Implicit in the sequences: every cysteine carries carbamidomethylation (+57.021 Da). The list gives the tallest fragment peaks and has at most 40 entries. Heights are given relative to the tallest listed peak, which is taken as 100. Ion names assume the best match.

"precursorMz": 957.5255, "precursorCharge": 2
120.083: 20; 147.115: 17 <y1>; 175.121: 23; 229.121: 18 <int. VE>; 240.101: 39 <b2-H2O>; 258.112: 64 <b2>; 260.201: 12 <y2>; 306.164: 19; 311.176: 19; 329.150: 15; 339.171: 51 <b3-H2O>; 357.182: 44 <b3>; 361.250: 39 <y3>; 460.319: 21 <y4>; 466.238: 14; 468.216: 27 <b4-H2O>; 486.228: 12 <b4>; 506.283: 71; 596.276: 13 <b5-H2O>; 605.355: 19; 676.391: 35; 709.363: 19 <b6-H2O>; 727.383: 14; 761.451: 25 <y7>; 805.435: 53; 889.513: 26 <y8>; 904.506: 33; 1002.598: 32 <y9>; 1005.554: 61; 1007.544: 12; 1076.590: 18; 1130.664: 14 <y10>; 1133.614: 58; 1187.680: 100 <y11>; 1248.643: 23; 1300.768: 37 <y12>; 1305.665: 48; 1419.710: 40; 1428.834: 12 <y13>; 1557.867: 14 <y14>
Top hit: EQVEQLGQLQSDVVTLK (high)
Modified residues: none
Elemental formula: C82H140N22O30
Explained intensity: 52%
Bond coverage: 13 of 16
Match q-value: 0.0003
Protein: Cell shape-determining protein MreC (mreC, A0A1D2KDT8)
Protein's organism: Brochothrix thermosphacta
Stretches of unproven order: E1-Q2, S11-V13

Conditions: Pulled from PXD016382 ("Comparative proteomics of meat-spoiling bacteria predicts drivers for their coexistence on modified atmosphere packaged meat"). Experimental condition: material: bacterial cells; medium: meat simulation medium; time: exponential growth phase. Peptides were generated by digestion with trypsin. Instrument = Q Exactive HF-X; fragmentation = HCD.